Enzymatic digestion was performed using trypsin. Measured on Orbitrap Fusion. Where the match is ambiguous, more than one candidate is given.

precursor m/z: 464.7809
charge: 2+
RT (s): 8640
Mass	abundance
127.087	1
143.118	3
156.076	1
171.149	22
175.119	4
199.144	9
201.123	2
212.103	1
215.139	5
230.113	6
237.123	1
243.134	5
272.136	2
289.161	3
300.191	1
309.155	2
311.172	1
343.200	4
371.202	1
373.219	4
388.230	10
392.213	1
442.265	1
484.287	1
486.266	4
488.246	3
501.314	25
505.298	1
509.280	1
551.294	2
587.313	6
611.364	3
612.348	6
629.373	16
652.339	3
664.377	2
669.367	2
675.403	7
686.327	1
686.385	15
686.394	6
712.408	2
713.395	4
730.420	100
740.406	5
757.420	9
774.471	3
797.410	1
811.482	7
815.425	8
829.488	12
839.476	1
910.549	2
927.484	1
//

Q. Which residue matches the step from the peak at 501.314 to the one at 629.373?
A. The two peaks differ by 128.059; this matches glutamine (Q), residue mass 128.059.

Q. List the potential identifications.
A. VVTQLVNR
Match confidence: 99%

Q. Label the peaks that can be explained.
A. a2 (171.15) | y1 (175.12) | b2 (199.14) | internal VT (201.12) | internal TQ-18 (212.10) | internal TQ (230.11) | y2-17 (272.14) | y2 (289.16) | b3 (300.19) | internal TQL (343.20) | y3-17 (371.20) | y3 (388.23) | internal VTQL (442.27) | y4-17 (484.29) | y4 (501.31) | y5-17 (612.35) | y5 (629.37) | y6-18 (712.41) | y6-17 (713.40) | y6 (730.42) | y7-18 (811.48) | y7 (829.49)

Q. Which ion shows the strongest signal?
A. What appears at m/z 730.420 is y6, namely the last 6 residues (TQLVNR), charge 1+.

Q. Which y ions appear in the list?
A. y1, y2, y3, y4, y5, y6 and y7.